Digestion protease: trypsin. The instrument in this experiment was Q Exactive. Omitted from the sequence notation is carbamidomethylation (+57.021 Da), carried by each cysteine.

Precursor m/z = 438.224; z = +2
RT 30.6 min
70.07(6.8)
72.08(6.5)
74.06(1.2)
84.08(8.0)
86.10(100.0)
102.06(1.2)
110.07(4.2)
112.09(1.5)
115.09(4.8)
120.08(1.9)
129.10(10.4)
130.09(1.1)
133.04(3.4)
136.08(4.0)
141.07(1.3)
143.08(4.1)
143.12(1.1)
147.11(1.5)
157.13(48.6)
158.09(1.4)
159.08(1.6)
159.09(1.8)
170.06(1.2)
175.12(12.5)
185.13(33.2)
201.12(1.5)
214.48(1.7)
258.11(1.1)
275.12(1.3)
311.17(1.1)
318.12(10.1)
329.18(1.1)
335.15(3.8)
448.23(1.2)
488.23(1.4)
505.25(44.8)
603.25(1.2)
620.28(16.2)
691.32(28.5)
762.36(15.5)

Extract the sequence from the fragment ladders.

Precursor record: m/z 438.224 | charge 2+ | neutral mass 874.433 Da.

y ladder, read from the C-terminal end, beginning with water plus a proton (19.018):
y1 175.12: +156.10 = R
y2 335.15: +160.03 = C(+57.02)
y3 448.23: +113.08 = L/I
y4 505.25: +57.02 = G
y5 620.28: +115.03 = D
y6 691.32: +71.04 = A
y7 762.36: +71.04 = A
Remainder from the last y ion to MH+: 113.08 = L/I

Peptide matched to the spectrum: LAADGLCR, computed mass 874.433 Da. Note that the steps do not separate L from I.

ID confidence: high, 99%
Ion assignments: 175.12 = y1; 335.15 = y2; 448.23 = y3; 505.25 = y4; 620.28 = y5; 691.32 = y6; 762.36 = y7; 185.13 = b2; 158.09 = y1-NH3; 318.12 = y2-NH3; 488.23 = y4-NH3; 603.25 = y5-NH3; 157.13 = a2; 115.09 = internal AA-CO; 143.08 = internal AA; 86.10 = L/I immonium; 112.09 = R-NH3 immonium; 133.04 = C(cam) immonium